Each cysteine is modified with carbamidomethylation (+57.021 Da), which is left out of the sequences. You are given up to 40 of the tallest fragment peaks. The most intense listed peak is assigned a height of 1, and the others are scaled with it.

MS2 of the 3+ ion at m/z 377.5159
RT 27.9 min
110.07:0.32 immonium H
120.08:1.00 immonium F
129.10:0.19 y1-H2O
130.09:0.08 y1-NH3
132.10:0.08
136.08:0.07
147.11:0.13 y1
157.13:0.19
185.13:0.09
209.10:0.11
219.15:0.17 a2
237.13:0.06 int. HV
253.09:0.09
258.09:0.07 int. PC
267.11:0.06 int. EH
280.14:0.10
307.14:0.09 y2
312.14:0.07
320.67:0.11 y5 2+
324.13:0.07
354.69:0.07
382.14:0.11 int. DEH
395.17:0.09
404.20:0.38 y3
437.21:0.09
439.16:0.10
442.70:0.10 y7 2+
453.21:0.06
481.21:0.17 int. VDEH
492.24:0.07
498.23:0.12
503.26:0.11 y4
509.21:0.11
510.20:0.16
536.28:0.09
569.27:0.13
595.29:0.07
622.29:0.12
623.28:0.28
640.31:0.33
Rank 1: FVDEHVPCK
Estimated probability: 99%
Mods: only the fixed ones | Calculated mass: 1129.5226 Da | Precursor mass error: +2.9 ppm | Backbone bonds with an ion: 6 of 8 | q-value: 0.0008 | Source protein: Uncharacterized protein si:ch211-132g1.3 isoform X1 (si:ch211-132g1.3, A0AC58JFY6) | Protein's organism: Danio rerio | Order not shown by the fragments: F1-V2, D3-E4

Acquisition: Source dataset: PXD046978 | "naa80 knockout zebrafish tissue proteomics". Organism of origin: Danio rerio. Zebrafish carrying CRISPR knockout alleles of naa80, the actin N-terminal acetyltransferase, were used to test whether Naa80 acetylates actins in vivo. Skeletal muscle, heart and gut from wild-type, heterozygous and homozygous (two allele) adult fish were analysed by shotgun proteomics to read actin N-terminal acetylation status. Recorded for this sample: material: gut; genotype: wild type. Proteins were proteolysed with trypsin. Spectra were recorded on Orbitrap Exploris 480 using HCD fragmentation.